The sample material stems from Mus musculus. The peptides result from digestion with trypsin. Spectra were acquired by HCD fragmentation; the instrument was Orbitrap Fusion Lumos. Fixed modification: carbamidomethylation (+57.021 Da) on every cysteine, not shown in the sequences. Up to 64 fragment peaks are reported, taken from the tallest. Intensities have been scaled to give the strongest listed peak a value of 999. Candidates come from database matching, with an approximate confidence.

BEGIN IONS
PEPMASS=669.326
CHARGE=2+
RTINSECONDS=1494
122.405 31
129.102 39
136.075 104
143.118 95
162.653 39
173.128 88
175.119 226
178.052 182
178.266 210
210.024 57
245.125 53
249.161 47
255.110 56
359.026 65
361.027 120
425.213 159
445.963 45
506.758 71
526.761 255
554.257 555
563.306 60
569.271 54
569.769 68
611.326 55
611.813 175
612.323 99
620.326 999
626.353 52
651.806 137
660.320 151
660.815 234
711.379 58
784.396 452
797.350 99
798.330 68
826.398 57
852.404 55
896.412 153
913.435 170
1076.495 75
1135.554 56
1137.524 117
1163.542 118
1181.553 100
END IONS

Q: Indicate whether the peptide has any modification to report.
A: No reportable modification.

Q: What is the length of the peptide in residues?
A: The peptide is 11 residues long.

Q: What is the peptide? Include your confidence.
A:
* GLDRVQDEYSR (0.99)

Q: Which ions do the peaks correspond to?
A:
- y1, 175.119
- y3, 425.213
- y4, 554.257
- y6, 797.350
- y7, 896.412
- y8²⁺, 526.761
- b7, 784.396
- b8, 913.435
- b9, 1076.495
- b10, 1163.542
- y2-NH3, 245.125
- a2, 143.118
- precursor-H2O²⁺, 660.320
- precursor-NH3²⁺, 660.815
- immonium Y, 136.075

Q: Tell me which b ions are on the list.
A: b7, b8, b9 and b10.

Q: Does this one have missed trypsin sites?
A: Missed after R4; count 1.

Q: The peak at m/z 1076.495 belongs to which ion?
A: m/z 1076.495 is assigned as b9, that is, the first 9 residues (GLDRVQDEY), charge 1+.